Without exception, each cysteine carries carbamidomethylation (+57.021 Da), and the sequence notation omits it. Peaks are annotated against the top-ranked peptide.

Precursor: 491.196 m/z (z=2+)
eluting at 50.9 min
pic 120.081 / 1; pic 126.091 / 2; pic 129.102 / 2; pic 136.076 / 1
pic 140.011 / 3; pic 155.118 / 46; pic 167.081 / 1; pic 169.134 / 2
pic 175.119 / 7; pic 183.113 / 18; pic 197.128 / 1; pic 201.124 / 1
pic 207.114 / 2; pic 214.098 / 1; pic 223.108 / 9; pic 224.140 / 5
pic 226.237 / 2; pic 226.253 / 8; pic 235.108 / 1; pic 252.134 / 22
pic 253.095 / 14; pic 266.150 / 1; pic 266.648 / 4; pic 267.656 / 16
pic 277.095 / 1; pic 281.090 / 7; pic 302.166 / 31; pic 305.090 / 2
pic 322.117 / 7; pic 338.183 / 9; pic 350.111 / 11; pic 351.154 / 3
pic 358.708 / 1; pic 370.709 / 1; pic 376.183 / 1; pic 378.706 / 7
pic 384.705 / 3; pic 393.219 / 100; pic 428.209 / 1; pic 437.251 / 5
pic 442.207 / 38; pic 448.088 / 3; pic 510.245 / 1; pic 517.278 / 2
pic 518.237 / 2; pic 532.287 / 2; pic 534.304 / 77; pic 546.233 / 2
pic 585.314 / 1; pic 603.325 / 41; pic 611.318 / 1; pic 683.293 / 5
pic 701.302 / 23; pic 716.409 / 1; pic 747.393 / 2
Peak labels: y1+ +R = 175.12 | y2+ +Y = 338.18 | y3+ +V = 437.25 | y4+ +P = 534.30 | y4++ = 267.66 | y5+ +S[Phospho] = 701.30 | y5++ = 351.15 | b2+ +S[Phospho]L = 281.09 | b3+ +S[Phospho] = 448.09 | y4-NH3+ = 517.28 | y5-H3PO4+ = 603.33 | y5-H2O+ = 683.29 | y5-H3PO4++ = 302.17 | y6-H3PO4+ = 716.41 | y6-H3PO4++ = 358.71 | b2-H3PO4+ = 183.11 | b3-H3PO4+ = 350.11 | b5-H3PO4+ = 546.23 | a1+ = 140.01 | a2+ = 253.10 | precursor-H3PO4++ = 442.21 | int PV-CO = 169.13 | int PV = 197.13 | imm Y = 136.08
Top candidate: S[Phospho]LS[Phospho]PVYR
Match confidence: high, 99%
Mods: phosphorylation on S1 and phosphorylation on S3 | Chemical formula: C37H62N10O17P2 | Calculated mass: 980.3770 Da | Measured neutral mass: 980.377 Da | Order taken from the database: S1-L2

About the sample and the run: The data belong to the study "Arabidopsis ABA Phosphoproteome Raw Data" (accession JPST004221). Source organism: Arabidopsis thaliana. Proteins were digested with trypsin. Note that the data were acquired on Q Exactive with HCD fragmentation.